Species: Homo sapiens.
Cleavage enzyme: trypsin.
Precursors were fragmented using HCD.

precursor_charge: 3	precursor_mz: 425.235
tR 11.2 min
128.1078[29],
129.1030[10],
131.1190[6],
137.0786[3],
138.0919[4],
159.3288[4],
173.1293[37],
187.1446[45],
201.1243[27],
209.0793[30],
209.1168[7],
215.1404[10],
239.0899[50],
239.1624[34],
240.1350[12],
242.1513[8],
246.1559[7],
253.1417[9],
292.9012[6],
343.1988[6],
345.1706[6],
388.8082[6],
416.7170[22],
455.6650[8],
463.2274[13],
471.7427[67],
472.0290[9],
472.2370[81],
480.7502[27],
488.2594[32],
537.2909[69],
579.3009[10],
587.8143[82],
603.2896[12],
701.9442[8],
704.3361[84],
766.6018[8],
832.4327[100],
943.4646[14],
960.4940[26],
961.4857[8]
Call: VTIQKTDNQAR
Confidence in the match: 99%
Calculated monoisotopic mass: 1272.6786 Da | Explained intensity: 74% | Backbone bonds with an ion: 8 of 10 | Protein: 3-keto-steroid reductase/17-beta-hydroxysteroid dehydrogenase 7 (HSD17B7, P56937) | Measured neutral mass: 1272.683 Da
Peak labels: 173.1293 -> a2, 187.1446 -> internal TI-CO, 201.1243 -> b2, 215.1404 -> internal TI, 242.1513 -> internal IQ, 246.1559 -> y2, 343.1988 -> internal TIQ, 416.7170 -> y7 2+, 471.7427 -> y8-H2O 2+, 472.2370 -> y8-NH3 2+, 480.7502 -> y8 2+, 488.2594 -> y4, 537.2909 -> y9 2+, 579.3009 -> y10-NH3 2+, 587.8143 -> y10 2+, 603.2896 -> y5, 704.3361 -> y6, 832.4327 -> y7, 943.4646 -> y8-NH3, 960.4940 -> y8